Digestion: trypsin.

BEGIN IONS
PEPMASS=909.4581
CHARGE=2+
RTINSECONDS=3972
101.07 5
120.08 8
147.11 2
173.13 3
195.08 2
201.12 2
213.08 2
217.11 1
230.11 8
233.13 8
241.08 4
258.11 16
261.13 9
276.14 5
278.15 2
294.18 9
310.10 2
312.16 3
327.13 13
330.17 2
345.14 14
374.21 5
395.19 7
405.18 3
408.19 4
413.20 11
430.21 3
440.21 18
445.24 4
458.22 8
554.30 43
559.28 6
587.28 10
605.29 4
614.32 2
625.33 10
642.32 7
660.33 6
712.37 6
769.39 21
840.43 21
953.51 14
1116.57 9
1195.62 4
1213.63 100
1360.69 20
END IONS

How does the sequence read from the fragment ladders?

The precursor, m/z 909.4581 with charge state 2+, has neutral mass 1816.902 Da.

We read the y series from the C-terminus, starting from water plus a proton (19.018):
y1 147.11: +128.09 = K
y2 294.18: +147.07 = F
y4 554.30: +260.12 = a gap consistent with L/I + M(+15.99), or P + Y
y5 625.33: +71.03 = A
y6 712.37: +87.04 = S
y7 769.39: +57.02 = G
y8 840.43: +71.04 = A
y9 953.51: +113.08 = L/I
y10 1116.57: +163.06 = Y
y11 1213.63: +97.06 = P
y12 1360.69: +147.06 = F
Last y -> MH+ (whole peptide): 457.22 = an unresolved gap

Reading from the N-terminal end, the b series starts at a proton (1.007):
b2 258.11: +257.10 = a gap consistent with A + W, or E + Q
b3 345.14: +87.03 = S
b4 458.22: +113.08 = L/I
b5 605.29: +147.07 = F

These singly charged ions give only part of the sequence: [257.10 Da]SLFPYLAGSA[260.12 Da]FK. I and L are not distinguished.

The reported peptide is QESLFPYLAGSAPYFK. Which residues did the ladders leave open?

257.10 Da is QE, whose residues add up to 257.101.
260.12 Da is PY, whose residues add up to 260.116.
The peptide's calculated mass is 1816.904 Da.

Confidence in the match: very high, 99%
What each peak is:
101.07,a_1
120.08,F immonium
147.11,y_1
173.13,int. SL-28
201.12,int. SL
230.11,a_2
241.08,b_2-17
258.11,b_2
294.18,y_2
327.13,b_3-18
345.14,b_3
374.21,int. PYL
408.19,int. FPY
440.21,b_4-18
445.24,int. SLFP
458.22,b_4
554.30,y_4
587.28,b_5-18
605.29,b_5
625.33,y_5
712.37,y_6
769.39,y_7
840.43,y_8
953.51,y_9
1116.57,y_10
1195.62,y_11-18
1213.63,y_11
1360.69,y_12